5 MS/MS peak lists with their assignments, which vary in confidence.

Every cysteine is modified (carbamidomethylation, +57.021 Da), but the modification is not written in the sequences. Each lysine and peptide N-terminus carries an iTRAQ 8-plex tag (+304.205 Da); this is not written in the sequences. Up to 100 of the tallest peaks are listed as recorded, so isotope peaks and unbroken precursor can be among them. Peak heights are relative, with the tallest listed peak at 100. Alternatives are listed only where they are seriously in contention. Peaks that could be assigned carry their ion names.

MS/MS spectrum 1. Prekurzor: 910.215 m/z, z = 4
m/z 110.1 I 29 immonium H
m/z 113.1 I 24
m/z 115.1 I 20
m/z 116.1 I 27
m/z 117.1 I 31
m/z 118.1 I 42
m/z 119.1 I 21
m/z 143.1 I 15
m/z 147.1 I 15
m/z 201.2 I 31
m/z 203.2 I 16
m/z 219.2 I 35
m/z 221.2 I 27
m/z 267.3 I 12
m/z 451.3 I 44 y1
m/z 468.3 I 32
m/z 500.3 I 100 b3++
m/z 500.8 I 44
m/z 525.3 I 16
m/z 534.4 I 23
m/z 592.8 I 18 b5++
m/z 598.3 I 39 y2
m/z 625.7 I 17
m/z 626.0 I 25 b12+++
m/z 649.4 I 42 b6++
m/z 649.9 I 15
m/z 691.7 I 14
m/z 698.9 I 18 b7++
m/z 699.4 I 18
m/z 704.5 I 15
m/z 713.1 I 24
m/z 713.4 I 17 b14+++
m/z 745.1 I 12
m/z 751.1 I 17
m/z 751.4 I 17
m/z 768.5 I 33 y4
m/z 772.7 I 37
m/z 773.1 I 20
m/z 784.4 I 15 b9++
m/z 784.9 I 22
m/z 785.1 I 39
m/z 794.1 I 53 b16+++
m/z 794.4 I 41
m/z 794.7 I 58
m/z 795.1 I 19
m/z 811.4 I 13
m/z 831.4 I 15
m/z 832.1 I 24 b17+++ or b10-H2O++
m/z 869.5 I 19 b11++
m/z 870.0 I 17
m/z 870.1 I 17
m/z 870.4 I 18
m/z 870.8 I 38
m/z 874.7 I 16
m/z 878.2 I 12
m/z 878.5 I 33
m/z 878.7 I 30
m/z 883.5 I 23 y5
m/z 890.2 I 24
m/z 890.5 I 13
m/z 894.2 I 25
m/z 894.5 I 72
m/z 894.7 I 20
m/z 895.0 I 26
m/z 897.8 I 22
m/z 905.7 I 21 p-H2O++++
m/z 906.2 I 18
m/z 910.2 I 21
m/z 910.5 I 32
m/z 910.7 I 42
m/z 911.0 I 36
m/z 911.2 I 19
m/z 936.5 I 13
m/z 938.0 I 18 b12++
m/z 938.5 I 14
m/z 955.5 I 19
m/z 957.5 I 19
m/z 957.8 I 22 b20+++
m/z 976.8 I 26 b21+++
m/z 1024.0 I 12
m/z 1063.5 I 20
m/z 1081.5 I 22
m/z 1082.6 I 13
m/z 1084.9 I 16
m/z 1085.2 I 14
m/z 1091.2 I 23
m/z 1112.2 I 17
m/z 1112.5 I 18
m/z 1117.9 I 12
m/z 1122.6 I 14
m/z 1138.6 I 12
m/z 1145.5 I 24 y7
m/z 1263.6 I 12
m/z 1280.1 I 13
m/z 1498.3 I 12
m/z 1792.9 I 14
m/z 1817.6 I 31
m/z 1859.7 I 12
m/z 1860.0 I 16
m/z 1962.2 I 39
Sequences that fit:
1) M[Oxidation]KN[Deamidated]NAIVGNIGHFDNEIDM[Oxidation]DGLM[Oxidation]K [0.80]
2) M[Oxidation]KNN[Deamidated]AIVGNIGHFDNEIDM[Oxidation]DGLM[Oxidation]K [0.10]

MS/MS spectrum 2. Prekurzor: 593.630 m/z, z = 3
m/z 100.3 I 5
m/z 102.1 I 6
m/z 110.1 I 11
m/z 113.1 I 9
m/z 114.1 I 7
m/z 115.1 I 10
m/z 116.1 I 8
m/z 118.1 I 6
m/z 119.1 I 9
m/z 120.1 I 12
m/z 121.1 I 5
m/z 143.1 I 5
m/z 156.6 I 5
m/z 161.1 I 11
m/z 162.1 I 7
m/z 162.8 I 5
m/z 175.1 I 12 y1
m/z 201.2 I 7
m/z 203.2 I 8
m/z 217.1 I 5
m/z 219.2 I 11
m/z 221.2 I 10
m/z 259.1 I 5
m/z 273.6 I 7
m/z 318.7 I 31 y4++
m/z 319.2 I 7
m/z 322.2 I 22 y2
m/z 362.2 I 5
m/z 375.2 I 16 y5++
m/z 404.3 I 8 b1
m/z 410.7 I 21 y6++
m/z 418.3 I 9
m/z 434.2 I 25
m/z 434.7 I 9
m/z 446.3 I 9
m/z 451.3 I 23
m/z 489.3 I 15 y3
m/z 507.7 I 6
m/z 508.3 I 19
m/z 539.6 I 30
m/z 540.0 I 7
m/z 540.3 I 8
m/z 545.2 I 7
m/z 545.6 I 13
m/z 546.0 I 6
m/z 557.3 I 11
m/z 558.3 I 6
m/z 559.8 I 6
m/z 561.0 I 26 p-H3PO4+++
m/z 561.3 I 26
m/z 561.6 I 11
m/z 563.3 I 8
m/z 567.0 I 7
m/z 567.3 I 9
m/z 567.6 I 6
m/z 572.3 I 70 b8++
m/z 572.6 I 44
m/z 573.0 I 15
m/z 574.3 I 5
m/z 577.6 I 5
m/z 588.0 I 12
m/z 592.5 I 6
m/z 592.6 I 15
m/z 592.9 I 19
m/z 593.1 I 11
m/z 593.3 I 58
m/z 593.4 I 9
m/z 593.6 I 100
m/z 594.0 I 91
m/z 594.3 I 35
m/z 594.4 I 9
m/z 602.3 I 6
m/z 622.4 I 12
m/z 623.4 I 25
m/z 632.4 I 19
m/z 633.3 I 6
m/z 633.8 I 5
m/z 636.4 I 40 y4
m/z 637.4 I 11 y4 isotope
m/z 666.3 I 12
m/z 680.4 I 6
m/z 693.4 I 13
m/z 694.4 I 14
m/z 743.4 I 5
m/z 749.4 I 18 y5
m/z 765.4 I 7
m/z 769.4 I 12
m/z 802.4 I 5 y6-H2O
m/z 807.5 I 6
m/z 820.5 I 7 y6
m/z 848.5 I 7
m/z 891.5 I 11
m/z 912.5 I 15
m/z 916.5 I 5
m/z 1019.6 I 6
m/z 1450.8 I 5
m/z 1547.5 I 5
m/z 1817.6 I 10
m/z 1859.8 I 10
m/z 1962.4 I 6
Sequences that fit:
1) VLAWQGALFS[Phospho]M[Oxidation]R [0.98]
Modified residues: phosphorylation on S10 and oxidation on M11

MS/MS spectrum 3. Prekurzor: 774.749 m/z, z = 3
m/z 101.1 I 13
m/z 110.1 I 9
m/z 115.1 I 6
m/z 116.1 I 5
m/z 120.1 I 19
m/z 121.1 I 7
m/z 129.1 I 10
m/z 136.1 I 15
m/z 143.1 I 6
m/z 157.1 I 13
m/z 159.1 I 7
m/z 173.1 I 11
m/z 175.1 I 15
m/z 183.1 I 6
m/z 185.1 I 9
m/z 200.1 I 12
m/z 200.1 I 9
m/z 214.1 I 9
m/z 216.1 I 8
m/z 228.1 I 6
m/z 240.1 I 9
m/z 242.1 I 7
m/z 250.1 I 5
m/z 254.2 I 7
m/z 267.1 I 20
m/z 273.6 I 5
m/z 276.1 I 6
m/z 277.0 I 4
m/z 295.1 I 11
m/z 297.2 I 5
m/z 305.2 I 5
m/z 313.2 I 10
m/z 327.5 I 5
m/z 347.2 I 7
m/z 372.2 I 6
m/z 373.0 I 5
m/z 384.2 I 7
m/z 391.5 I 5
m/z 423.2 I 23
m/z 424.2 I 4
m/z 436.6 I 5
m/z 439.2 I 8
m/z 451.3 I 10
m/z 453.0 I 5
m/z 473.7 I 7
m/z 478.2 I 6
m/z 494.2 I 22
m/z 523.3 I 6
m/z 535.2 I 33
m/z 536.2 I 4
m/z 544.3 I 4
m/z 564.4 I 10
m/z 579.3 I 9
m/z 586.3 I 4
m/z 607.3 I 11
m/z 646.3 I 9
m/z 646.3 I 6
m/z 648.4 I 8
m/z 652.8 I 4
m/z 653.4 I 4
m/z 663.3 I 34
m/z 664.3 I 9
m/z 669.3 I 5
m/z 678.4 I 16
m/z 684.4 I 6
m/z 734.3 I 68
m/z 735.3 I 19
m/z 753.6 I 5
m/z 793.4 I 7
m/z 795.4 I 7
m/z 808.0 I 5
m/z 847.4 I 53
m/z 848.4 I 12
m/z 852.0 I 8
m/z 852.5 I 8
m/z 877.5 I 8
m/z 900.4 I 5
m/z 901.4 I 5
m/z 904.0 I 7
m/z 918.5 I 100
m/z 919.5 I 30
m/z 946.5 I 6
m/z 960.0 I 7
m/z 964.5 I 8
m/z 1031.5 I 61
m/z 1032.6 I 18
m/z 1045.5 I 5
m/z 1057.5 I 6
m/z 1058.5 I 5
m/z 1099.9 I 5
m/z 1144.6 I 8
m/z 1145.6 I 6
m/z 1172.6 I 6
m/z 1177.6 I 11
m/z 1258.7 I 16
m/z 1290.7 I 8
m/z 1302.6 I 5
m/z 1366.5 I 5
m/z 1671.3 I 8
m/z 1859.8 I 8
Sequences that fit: no confident match

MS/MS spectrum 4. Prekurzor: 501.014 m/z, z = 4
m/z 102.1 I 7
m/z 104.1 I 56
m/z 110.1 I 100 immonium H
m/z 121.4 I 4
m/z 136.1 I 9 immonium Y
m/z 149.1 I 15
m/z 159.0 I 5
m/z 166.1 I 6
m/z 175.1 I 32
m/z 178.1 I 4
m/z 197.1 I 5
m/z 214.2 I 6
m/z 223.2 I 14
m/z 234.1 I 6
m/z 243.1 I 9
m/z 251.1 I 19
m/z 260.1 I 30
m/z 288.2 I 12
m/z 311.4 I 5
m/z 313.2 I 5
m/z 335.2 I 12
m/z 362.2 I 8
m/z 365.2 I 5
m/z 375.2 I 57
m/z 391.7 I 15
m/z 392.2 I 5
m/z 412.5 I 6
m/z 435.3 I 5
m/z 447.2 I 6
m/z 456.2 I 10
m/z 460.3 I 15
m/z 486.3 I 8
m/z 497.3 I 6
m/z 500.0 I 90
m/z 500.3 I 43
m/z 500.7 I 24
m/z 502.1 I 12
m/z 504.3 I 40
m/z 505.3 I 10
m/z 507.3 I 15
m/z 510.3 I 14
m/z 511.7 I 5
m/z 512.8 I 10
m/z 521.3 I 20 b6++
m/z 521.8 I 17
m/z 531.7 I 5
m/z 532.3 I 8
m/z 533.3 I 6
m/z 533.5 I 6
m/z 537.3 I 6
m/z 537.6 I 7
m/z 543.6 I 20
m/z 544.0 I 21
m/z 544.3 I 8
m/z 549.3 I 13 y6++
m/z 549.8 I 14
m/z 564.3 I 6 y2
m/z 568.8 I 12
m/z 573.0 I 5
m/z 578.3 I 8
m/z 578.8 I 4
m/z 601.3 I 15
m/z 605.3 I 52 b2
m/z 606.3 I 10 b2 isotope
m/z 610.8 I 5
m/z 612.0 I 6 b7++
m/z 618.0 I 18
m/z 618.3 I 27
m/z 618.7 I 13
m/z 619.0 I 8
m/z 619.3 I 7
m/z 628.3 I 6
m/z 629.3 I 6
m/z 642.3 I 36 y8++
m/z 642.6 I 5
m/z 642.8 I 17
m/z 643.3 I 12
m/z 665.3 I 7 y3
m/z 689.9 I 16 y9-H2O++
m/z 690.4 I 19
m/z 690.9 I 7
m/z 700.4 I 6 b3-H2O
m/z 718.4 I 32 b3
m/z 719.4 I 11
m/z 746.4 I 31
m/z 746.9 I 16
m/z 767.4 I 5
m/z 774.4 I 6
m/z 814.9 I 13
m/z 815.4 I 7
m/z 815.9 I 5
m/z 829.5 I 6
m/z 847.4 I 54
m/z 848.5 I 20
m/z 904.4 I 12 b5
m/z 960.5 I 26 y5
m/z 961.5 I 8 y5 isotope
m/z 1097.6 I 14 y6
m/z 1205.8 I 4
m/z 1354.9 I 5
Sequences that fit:
1) YHISVHT[Phospho]NTP[Oxidation]K [0.60]
2) YHISVHTNT[Phospho]P[Oxidation]K [0.35]
The fragments leave the site open.

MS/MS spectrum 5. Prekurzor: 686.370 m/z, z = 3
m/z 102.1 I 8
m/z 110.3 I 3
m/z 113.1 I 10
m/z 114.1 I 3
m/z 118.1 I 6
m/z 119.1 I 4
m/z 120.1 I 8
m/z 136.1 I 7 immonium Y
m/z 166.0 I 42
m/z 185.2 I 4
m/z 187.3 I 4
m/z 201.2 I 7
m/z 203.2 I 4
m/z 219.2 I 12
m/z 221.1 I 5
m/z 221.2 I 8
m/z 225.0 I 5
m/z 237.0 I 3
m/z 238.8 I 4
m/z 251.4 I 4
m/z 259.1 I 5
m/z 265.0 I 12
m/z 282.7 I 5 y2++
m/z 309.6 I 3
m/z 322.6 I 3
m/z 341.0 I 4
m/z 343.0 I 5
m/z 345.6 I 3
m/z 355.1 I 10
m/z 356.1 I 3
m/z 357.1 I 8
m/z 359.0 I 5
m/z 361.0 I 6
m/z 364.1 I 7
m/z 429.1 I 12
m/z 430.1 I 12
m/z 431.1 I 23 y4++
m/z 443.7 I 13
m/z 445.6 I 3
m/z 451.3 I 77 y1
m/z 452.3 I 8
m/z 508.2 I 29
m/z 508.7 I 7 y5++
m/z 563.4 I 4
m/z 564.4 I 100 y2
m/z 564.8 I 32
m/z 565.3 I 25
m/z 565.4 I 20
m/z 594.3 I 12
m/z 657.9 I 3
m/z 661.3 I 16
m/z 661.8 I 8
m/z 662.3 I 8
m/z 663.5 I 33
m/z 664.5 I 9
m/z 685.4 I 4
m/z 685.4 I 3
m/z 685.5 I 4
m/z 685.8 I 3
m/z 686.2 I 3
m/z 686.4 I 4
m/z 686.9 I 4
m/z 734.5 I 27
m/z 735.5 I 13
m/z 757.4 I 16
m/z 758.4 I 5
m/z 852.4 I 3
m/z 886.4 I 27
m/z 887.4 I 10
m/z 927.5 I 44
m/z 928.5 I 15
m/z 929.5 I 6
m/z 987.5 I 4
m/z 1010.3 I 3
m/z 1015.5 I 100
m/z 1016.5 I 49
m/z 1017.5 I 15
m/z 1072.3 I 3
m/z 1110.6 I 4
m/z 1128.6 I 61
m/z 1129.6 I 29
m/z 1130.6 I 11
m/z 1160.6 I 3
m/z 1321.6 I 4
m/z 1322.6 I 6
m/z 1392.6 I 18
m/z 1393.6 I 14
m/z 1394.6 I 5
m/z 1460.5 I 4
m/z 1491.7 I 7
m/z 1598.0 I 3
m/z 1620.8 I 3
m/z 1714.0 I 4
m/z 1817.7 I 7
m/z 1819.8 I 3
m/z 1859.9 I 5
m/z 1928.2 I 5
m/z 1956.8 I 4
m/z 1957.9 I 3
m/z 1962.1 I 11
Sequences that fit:
1) FDPYTLRS[Phospho]ELK [0.98]
Modified residues: phosphorylation on S8

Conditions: The sample was obtained from Phaeodactylum tricornutum. The instrument used was LTQ Orbitrap Velos. Fragment tolerance: 0.5 m/z.